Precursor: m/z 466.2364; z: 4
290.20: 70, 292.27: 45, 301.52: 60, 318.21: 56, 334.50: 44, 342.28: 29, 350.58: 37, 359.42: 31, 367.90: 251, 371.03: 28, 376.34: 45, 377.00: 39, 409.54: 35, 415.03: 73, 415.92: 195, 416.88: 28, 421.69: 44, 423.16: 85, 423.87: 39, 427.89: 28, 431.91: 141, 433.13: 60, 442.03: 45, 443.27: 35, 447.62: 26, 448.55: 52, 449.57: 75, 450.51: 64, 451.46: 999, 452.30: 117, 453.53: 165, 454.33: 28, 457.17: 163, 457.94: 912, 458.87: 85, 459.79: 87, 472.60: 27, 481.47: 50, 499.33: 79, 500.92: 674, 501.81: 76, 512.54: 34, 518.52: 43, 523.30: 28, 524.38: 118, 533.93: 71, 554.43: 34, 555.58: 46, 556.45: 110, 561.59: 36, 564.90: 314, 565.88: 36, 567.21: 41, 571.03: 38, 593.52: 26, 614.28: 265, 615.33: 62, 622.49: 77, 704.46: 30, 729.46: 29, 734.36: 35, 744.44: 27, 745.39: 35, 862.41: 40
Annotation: 554.43 [y4], 415.92 [y6 2+ +FE], 451.46 [y7 2+ +A], 500.92 [y8 2+ +V], 564.90 [y9 2+ +Q], 453.53 [y11 3+ +ND], 524.38 [y13 3+ +VN], 292.27 [b2 +YK], 734.36 [b6], 367.90 [b6 2+], 862.41 [b7 +Q], 431.91 [b7 2+], 423.16 [b7-NH3 2+ or b7-H2O 2+]
Suggested sequence: YKVNNDQVAFEELHR
P(correct): 99%
Other possibilities: none found
PTMs: none
Chemical formula: C82H124N24O26
Error: +2.5 ppm
Explained intensity: 46%
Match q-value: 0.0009

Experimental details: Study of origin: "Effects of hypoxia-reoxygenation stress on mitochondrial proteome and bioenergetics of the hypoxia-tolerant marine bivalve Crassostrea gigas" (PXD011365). The sample originates from Magallana gigas. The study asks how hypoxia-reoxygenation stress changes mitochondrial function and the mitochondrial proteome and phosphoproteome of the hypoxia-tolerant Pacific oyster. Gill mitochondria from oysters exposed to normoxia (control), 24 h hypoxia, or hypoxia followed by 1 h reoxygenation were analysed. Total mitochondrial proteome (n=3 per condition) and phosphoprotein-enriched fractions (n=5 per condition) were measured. Conditions of this sample: material: gill mitochondria; extract: phosphoprotein-enriched mitochondrial proteins. Digested with trypsin. Expect fragment mass errors of up to 0.5 m/z.